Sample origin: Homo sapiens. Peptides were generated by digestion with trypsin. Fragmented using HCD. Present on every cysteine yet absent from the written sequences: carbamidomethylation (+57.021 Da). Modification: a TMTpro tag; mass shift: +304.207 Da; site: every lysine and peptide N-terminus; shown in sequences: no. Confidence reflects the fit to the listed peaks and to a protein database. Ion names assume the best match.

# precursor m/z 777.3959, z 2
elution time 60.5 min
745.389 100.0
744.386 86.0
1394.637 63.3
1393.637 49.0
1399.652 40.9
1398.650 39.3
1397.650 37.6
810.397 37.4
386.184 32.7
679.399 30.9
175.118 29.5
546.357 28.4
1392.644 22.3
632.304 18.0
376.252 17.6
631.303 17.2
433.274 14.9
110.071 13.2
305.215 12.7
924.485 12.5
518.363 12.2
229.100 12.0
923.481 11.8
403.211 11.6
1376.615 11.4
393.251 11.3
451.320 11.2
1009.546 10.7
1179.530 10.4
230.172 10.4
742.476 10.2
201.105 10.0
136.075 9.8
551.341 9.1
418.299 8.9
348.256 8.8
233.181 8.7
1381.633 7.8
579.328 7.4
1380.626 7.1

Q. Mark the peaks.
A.
- 175.118: y1
- 305.215: whole tag
- 348.256: a1
- 376.252: b1
- 386.184: y3-17
- 403.211: y3
- 631.303: y5
- 744.386: y6
- 810.397: b5
- 923.481: b6
- 924.485: b6 isotope

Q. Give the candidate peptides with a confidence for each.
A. ATSMDLPMPMR (confidence 99%)

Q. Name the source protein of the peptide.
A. Histone-lysine N-methyltransferase 2A (KMT2A, Q03164), residues 3809 to 3819.

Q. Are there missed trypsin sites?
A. No.